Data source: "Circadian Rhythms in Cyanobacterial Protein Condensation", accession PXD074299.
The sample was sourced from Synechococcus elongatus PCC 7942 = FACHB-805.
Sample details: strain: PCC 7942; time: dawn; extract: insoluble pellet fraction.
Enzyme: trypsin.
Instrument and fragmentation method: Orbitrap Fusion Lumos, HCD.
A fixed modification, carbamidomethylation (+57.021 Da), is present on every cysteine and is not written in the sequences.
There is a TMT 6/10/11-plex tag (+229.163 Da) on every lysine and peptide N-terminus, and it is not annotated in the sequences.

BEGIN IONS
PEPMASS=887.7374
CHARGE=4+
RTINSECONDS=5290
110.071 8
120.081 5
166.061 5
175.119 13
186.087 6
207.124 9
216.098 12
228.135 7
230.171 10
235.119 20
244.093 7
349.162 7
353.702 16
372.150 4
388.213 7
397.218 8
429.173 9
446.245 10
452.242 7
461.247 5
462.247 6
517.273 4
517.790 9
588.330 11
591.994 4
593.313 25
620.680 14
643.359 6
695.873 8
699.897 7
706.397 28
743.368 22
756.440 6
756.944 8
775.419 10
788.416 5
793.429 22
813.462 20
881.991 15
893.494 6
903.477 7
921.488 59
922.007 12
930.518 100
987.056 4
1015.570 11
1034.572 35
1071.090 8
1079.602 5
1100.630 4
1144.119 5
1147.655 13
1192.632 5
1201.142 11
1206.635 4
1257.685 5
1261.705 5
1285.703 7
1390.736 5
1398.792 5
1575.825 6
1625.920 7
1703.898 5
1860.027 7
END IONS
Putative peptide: SEFLSQLLNEQGIPHNLLNAKPENVER (0.99)
Precursor error: +0.1 ppm
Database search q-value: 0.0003
Organism: Synechococcus elongatus
Order not fixed by the main ion series: S1-E2, N19-A20, P22-E23, N24-E26
Peak assignments:
930.518	y14(2+)
921.488	b6
1034.572	b7
706.397	b4
593.313	b3
793.429	b5
743.368	y6
235.119	internal-PH
813.462	y12(2+)
881.991	y13(2+)
620.680	y14(3+)
1147.655	b8
175.119	y1
216.098	internal-SQ
922.007	y14-NH3(2+)
1015.570	y16(2+)
588.330	y13(3+)
1201.142	y19(2+)
775.419	b5-H2O
230.171	tag ion
446.245	b2
429.173	internal-NEQG
207.124	internal-PH-CO
1071.090	y17-NH3(2+)
756.944	y11(2+) 13C
110.071	H immonium
1285.703	y9
349.162	internal-PHN
1625.920	y12
228.135	internal-LN
244.093	internal-NE
903.477	b6-H2O
1860.027	y14
699.897	y10(2+)
756.440	y11(2+)
1575.825	b12
643.359	y9(2+)
893.494	a6
462.247	internal-IPHN
186.087	internal-QG
1144.119	y18(2+)
1261.705	b9
1257.685	y20(2+)
120.081	F immonium
1398.792	y10
1079.602	y17(2+)
1192.632	y19-NH3(2+)
1390.736	b10
517.273	y4
987.056	y15(2+)
372.150	internal-NEQ
1100.630	y7